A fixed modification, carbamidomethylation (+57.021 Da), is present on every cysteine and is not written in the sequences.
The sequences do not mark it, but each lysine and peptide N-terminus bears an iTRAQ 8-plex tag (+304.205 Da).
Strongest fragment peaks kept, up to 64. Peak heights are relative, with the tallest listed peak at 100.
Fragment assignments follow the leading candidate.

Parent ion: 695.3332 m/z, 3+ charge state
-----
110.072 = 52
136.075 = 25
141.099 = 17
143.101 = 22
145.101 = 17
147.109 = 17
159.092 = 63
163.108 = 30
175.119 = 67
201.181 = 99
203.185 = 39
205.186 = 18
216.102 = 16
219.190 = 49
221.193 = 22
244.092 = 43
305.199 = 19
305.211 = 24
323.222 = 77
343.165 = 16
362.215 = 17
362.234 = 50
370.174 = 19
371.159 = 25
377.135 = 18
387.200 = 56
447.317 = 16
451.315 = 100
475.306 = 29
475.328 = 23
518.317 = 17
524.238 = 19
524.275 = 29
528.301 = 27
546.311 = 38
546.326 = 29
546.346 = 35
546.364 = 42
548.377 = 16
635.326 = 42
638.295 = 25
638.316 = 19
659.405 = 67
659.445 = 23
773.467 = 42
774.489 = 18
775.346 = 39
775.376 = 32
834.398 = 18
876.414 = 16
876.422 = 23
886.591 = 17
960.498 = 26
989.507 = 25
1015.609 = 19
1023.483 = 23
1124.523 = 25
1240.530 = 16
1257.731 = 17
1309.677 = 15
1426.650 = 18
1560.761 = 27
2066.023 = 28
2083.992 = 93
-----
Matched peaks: imm H (110.072), imm W (159.092), y1 (175.119), tag ion (305.211), b1 (362.234), y3-17 (370.174), y3 (387.200), a3 (518.317), b3-18 (528.301), b3 (546.326), y5 (638.295), b4 (659.405), y6 (775.346), y7 (876.414), b6 (960.498), y8 (1023.483), y9 (1124.523), b9 (1309.677), b11 (1560.761)
ID: GPSIWDTFTHNHPDR (confidence 99%)
Formula: C86[13C]7H134N27[15N]O27
Bonds covered: 11 of 14
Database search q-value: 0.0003
Protein: Beta-glucosidase (Ahy_A08g040698, A0A445C024)
Location: 56-70
Residues the ladder does not order: P2-S3, W5-D6, P13-D14

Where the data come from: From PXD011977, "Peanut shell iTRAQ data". The sample analysed here came from Arachis hypogaea. For digestion, trypsin was used. MS instrument: TripleTOF 5600.